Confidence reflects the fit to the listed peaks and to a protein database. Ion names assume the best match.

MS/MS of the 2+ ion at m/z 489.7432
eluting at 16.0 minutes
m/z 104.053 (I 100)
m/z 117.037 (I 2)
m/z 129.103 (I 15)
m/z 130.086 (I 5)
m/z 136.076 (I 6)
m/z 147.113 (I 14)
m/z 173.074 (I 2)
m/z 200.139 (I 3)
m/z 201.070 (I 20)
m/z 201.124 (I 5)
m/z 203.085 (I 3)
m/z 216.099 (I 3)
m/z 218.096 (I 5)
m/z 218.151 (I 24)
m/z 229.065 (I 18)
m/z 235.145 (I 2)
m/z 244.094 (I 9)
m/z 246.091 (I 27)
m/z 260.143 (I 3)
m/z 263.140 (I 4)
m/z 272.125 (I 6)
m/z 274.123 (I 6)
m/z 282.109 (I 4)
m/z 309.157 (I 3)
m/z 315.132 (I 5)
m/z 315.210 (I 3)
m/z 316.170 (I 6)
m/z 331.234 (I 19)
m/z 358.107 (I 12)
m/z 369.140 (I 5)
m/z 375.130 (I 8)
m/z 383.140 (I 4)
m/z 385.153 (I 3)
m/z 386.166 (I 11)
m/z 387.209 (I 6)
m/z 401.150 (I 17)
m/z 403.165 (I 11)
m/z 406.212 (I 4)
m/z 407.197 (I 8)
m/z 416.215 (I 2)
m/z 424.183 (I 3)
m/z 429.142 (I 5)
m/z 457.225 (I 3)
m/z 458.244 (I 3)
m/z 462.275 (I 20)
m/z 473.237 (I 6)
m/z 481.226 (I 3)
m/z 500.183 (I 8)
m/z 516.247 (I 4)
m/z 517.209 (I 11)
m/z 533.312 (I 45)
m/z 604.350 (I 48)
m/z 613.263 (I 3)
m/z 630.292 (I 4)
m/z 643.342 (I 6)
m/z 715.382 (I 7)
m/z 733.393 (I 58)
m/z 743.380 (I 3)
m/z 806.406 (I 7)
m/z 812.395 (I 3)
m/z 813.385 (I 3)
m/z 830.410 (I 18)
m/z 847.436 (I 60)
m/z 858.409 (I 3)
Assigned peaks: 147.113: y1 +K, 218.151: y2 +A, 331.234: y3 +I, 462.275: y4 +M, 533.312: y5 +A, 604.350: y6 +A, 733.393: y7 +E, 847.436: y8 +N, 246.091: b2 +MN, 375.130: b3 +E, 517.209: b5 +AA, 129.103: y1-H2O, 130.086: y1-NH3, 200.139: y2-H2O, 201.124: y2-NH3, 715.382: y7-H2O, 830.410: y8-NH3, 229.065: b2-NH3, 358.107: b3-NH3, 429.142: b4-NH3, 500.183: b5-NH3, 218.096: a2, 481.226: precursor-NH3^2, 203.085: int AM, 216.099: int NE-CO, 244.094: int NE, 272.125: int EAA, 274.123: int AAM, 315.132: int NEA, 316.170: int AMI, 386.166: int NEAA, 387.209: int AAMI, 403.165: int EAAM, 104.053: imm(M)
Match: MNEAAMIAK
Confidence: 99%
Elemental formula: C40H71N11O13S2; Monoisotopic mass: 977.4674 Da; Error: +4.5 ppm; Share of listed intensity explained: 81%; Bonds covered: 8 of 8; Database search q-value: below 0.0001; Protein: Tetrahydromethanopterin S-methyltransferase subunit A (mtrA, Q6LWZ0); Position in protein: 204-212; Taxon: Methanococcus maripaludis; Neutral mass: 977.472 Da; Stretches of unproven order: none

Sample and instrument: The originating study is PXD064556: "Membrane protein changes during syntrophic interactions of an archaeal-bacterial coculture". Species in the dataset: Nitratidesulfovibrio vulgaris str. Hildenborough and Methanococcus maripaludis S2. Experimental condition: treatment: monoculture; material: whole cells; medium: CCMA medium, anaerobic, 37 °C; time: stationary phase. Protein digestion was performed with trypsin. Spectra were acquired by HCD fragmentation; the instrument was Orbitrap Exploris 480.